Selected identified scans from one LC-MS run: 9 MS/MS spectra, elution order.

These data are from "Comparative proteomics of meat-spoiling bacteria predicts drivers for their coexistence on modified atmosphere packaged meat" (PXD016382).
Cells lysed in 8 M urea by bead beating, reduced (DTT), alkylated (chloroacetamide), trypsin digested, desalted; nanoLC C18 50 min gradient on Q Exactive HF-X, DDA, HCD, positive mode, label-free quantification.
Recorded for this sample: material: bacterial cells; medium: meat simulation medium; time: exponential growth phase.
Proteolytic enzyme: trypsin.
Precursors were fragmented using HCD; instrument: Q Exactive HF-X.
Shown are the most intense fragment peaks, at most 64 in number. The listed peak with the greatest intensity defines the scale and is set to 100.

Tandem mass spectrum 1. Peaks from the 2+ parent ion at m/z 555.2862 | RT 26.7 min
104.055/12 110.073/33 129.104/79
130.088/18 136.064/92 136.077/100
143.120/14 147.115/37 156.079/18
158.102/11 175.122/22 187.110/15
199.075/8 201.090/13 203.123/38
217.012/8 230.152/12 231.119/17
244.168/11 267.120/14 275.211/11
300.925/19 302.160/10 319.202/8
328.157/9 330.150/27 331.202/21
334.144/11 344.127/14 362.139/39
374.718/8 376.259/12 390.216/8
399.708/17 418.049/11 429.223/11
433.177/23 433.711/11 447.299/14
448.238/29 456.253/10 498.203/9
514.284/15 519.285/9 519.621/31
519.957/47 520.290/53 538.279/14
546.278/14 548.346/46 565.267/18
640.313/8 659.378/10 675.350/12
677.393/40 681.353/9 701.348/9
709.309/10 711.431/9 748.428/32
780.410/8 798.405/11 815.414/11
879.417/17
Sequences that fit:
1) (pyro)-QSYAETATKK (confidence 99%)
Peak labels: 147.12 is y1; 275.21 is y2; 376.26 is y3; 447.30 is y4; 548.35 is y5; 677.39 is y6; 748.43 is y7; 374.72 is y7 2+; 456.25 is y8 2+; 199.08 is b2; 362.14 is b3; 433.18 is b4; 129.10 is y1-H2O; 130.09 is y1-NH3; 659.38 is y6-H2O; 344.13 is b3-H2O; 334.14 is a3; 546.28 is precursor-H2O 2+; 136.08 is Imm-Y

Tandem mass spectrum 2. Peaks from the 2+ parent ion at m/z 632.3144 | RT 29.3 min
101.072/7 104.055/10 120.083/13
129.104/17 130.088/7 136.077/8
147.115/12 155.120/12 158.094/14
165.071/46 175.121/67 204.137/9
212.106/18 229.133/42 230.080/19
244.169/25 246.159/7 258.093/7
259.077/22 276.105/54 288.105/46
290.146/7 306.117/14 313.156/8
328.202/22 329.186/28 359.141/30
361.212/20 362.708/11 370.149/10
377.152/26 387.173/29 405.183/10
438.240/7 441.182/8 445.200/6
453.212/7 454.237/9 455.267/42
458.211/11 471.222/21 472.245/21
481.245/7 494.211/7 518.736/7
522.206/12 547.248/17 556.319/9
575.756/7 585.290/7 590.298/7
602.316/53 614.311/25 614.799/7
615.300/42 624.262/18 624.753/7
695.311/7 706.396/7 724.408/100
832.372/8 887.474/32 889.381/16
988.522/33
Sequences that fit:
1) M(ox)QTYPATPNPK (confidence 99%)
Peak labels: 147.12 is y1; 244.17 is y2; 455.27 is y4; 556.32 is y5; 724.41 is y7; 362.71 is y7 2+; 887.47 is y8; 988.52 is y9; 276.11 is b2; 377.15 is b3; 129.10 is y1-H2O; 130.09 is y1-NH3; 438.24 is y4-NH3; 706.40 is y7-H2O; 212.11 is b2-CH4SO; 258.09 is b2-H2O; 259.08 is b2-NH3; 313.16 is b3-CH4SO; 359.14 is b3-H2O; 522.21 is b4-H2O; 889.38 is b8-NH3; 481.25 is internal PATPN; 101.07 is Imm-Q; 104.06 is Imm-M; 136.08 is Imm-Y

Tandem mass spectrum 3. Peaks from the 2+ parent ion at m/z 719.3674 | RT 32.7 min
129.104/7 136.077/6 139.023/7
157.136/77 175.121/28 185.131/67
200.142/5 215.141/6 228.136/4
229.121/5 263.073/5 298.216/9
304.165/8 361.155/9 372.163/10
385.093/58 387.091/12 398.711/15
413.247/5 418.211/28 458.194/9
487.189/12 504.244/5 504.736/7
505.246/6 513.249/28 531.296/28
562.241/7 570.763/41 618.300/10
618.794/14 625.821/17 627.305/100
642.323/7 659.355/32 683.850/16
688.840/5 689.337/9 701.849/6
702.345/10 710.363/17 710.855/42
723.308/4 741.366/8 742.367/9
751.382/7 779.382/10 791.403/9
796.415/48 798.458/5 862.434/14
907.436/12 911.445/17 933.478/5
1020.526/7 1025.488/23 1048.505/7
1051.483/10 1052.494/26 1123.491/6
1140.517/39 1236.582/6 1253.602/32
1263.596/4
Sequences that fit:
1) AILDNDHQINER (confidence 99%)
Peak labels: 175.12 is y1; 304.17 is y2; 418.21 is y3; 531.30 is y4; 659.36 is y5; 796.42 is y6; 398.71 is y6 2+; 911.45 is y7; 1025.49 is y8; 513.25 is y8 2+; 1140.52 is y9; 570.76 is y9 2+; 1253.60 is y10; 627.31 is y10 2+; 683.85 is y11 2+; 185.13 is b2; 298.22 is b3; 413.25 is b4; 779.38 is b7; 907.44 is b8; 1020.53 is b9; 642.32 is y5-NH3; 504.24 is y8-H2O 2+; 504.74 is y8-NH3 2+; 1123.49 is y9-NH3; 1236.58 is y10-NH3; 618.30 is y10-H2O 2+; 618.79 is y10-NH3 2+; 157.14 is a2; 751.38 is a7; 710.36 is precursor-H2O 2+; 710.86 is precursor-NH3 2+; 200.14 is internal IN-CO; 228.14 is internal IN; 229.12 is internal LD; 458.19 is internal LDND

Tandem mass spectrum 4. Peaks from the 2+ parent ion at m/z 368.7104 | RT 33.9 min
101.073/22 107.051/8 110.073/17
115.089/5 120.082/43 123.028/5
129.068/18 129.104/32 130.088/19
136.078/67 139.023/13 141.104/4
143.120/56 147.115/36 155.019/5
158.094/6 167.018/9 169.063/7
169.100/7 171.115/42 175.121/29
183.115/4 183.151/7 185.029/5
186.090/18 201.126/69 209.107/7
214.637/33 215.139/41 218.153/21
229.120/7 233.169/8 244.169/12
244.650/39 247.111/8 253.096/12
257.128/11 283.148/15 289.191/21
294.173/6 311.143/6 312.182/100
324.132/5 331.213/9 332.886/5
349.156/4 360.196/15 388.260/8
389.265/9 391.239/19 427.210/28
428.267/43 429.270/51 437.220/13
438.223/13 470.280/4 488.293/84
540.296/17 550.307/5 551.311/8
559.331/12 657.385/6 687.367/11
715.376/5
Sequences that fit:
1) QGYVAAK (confidence 90%)
Peak labels: 147.12 is y1; 218.15 is y2; 289.19 is y3; 388.26 is y4; 186.09 is b2; 349.16 is b3; 129.10 is y1-H2O; 130.09 is y1-NH3; 201.13 is y2-NH3; 169.06 is b2-NH3; 101.07 is a1; 158.09 is a2; 360.20 is precursor-NH3 2+; 136.08 is Imm-Y

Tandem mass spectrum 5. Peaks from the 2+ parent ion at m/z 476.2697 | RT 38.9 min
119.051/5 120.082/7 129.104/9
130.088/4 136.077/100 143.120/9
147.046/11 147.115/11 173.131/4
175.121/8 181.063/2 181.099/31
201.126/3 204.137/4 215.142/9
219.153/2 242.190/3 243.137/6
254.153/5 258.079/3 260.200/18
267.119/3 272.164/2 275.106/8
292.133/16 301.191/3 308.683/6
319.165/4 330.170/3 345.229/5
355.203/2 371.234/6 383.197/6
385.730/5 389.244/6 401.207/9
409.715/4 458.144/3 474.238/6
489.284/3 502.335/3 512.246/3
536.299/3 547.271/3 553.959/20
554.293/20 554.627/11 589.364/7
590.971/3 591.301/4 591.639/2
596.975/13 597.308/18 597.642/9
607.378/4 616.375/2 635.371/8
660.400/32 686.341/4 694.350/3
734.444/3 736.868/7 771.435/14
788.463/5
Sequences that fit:
1) YQASIELK (confidence 90%)
Peak labels: 147.12 is y1; 260.20 is y2; 389.24 is y3; 589.36 is y5; 660.40 is y6; 788.46 is y7; 292.13 is b2; 129.10 is y1-H2O; 130.09 is y1-NH3; 242.19 is y2-H2O; 371.23 is y3-H2O; 771.44 is y7-NH3; 385.73 is y7-H2O 2+; 275.11 is b2-NH3; 173.13 is internal SI-CO; 201.13 is internal SI; 215.14 is internal IE-CO; 243.14 is internal IE; 254.15 is internal ASI-H2O; 272.16 is internal ASI; 330.17 is internal SIE; 401.21 is internal ASIE; 136.08 is Imm-Y

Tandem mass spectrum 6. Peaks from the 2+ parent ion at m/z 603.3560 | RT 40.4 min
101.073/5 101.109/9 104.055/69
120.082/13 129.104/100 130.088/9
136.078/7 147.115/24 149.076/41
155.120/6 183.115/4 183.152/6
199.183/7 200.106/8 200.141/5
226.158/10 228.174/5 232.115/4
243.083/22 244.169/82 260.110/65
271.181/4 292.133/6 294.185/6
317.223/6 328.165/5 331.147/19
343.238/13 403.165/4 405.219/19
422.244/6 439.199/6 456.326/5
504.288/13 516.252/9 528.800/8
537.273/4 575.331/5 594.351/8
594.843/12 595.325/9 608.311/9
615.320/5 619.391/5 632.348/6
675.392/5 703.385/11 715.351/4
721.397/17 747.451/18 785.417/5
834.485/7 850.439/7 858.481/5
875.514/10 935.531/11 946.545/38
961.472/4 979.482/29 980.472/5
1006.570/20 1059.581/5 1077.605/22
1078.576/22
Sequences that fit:
1) KAATLFQEGLK (confidence 99%)
Peak labels: 147.12 is y1; 317.22 is y3; 721.40 is y6; 834.49 is y7; 935.53 is y8; 1006.57 is y9; 1077.61 is y10; 200.14 is b2; 271.18 is b3; 129.10 is y1-H2O; 130.09 is y1-NH3; 703.39 is y6-H2O; 183.12 is b2-NH3; 101.11 is a1; 594.35 is precursor-H2O 2+; 594.84 is precursor-NH3 2+; 101.07 is Imm-Q; 120.08 is Imm-F
Likely co-fragmented peptide: MQAQGAYLVPK, 2+, precursor 603.33. Ions: 244.17 is y2; 260.11 is b2; 331.15 is b3; 343.24 is y3; 456.33 is y4; 619.39 is y5; 747.45 is y7; 875.51 is y8; 946.55 is y9

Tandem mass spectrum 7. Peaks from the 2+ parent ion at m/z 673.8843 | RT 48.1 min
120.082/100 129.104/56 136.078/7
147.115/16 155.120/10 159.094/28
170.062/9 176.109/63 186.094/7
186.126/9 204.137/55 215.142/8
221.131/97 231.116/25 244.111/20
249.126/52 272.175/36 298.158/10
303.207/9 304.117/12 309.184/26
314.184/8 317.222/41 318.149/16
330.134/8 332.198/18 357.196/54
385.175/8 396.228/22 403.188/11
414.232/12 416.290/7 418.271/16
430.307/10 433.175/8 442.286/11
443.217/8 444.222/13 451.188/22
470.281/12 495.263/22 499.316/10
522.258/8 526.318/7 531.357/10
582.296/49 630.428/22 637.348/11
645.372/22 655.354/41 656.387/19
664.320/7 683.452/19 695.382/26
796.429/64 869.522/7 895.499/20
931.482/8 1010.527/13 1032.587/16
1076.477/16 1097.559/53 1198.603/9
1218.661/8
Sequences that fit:
1) KWYADPAVLVGK (confidence 90%)
Peak labels: 147.12 is y1; 204.14 is y2; 303.21 is y3; 416.29 is y4; 683.45 is y7; 869.52 is y9; 1032.59 is y10; 1218.66 is y11; 664.32 is b5; 931.48 is b8; 129.10 is y1-H2O; 186.13 is y2-H2O; 298.16 is b2-NH3; 136.08 is Imm-Y; 159.09 is Imm-W
Likely co-fragmented peptide: FTSDVTLSYQGK, 2+, precursor 673.34. Ions: 249.13 is b2; 332.20 is y3; 451.19 is b4; 495.26 is y4; 582.30 is y5; 695.38 is y6; 796.43 is y7; 895.50 is y8; 1010.53 is y9; 1097.56 is y10; 1198.60 is y11

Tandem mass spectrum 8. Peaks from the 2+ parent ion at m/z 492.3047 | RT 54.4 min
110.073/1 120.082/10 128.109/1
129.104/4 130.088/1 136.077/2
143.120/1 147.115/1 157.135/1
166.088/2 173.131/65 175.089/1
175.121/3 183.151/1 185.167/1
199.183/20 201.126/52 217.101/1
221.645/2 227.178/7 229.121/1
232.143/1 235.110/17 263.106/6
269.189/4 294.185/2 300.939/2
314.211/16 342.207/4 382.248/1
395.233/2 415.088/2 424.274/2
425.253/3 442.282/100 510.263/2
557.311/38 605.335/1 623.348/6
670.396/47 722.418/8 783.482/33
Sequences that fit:
1) SLIIDPLGR (confidence 99%)
Peak labels: 175.12 is y1; 232.14 is y2; 442.28 is y4; 221.65 is y4 2+; 557.31 is y5; 670.40 is y6; 783.48 is y7; 201.13 is b2; 314.21 is b3; 424.27 is y4-H2O; 425.25 is y4-NH3; 173.13 is a2; 199.18 is internal LI-CO; 227.18 is internal LI; 229.12 is internal ID; 342.21 is internal IID
Likely co-fragmented peptide: DFVLDTFK, 2+, precursor 492.76. Ions: 147.12 is y1; 263.11 is b2; 294.19 is y2; 395.23 is y3; 510.26 is y4; 623.35 is y5; 722.42 is y6

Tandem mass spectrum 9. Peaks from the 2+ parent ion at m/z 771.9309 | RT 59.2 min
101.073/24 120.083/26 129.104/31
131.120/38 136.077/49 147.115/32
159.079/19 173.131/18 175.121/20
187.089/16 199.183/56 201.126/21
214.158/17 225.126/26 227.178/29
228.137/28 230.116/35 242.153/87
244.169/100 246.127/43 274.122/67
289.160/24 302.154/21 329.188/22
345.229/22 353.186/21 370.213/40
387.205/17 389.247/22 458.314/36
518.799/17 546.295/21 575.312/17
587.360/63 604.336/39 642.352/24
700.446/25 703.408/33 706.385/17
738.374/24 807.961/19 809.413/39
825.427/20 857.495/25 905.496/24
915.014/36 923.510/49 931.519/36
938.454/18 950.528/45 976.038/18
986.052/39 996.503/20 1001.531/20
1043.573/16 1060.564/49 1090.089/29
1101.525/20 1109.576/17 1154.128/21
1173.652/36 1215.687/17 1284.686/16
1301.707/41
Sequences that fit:
1) LQQLEDIVSQLEK (confidence 99%)
Peak labels: 147.12 is y1; 389.25 is y3; 604.34 is y5; 703.41 is y6; 931.52 is y8; 1060.56 is y9; 1173.65 is y10; 1301.71 is y11; 242.15 is b2; 370.21 is b3; 129.10 is y1-H2O; 1284.69 is y11-NH3; 642.35 is y11-H2O 2+; 706.39 is y12-H2O 2+; 225.13 is b2-NH3; 353.19 is b3-NH3; 214.16 is a2; 329.19 is internal SQL; 101.07 is Imm-Q